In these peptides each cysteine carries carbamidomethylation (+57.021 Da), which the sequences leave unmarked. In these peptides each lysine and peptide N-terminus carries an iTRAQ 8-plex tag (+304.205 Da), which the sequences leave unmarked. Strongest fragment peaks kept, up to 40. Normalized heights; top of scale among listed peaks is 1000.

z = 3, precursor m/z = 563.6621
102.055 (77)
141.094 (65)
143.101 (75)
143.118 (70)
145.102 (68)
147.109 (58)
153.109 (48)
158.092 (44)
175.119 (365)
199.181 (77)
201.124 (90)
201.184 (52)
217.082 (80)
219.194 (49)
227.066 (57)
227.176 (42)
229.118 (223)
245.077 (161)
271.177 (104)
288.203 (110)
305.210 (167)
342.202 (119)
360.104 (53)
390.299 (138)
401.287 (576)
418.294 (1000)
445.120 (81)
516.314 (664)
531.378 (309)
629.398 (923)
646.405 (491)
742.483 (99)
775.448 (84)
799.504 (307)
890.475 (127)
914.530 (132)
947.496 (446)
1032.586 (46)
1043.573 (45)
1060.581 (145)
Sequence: ILDEDGLLDLIR
Confidence in the match: almost certain
Modified residues: only the fixed ones | Molecular formula: C68[13C]7H129N18[15N]O24 | Explained intensity: 93% | Source protein: Replication factor C subunit 1 (Rfc1, A6JDF1) | Residues: 465-476 | Precursor neutral mass: 1687.964 Da
Assigned peaks: 175.119 [y1] | 288.203 [y2] | 401.287 [y3] | 516.314 [y4] | 629.398 [y5] | 742.483 [y6] | 799.504 [y7] | 914.530 [y8] | 1043.573 [y9] | 418.294 [b1] | 531.378 [b2] | 646.405 [b3] | 775.448 [b4] | 890.475 [b5] | 947.496 [b6] | 1060.581 [b7] | 158.092 [y1-NH3] | 271.177 [y2-NH3] | 390.299 [a1] | 1032.586 [a7] | 199.181 [int(LL-CO)] | 201.124 [int(LD-CO)] | 217.082 [int(DE-CO)] | 227.066 [int(DE-H2O)] | 227.176 [int(LL)] | 229.118 [int(LD)] | 245.077 [int(DE)] | 342.202 [int(LLD)] | 360.104 [int(DED)] | 102.055 [imm E] | 305.210 [intact tag]

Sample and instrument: organism=Rattus rattus. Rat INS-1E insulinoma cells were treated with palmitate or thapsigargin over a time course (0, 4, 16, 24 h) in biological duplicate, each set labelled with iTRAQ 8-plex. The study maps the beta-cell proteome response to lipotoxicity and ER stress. Sample details: material: INS-1E insulinoma cells; strain: INS-1E. Proteolysis: trypsin. Spectra from LTQ Orbitrap Velos, fragmentation method HCD.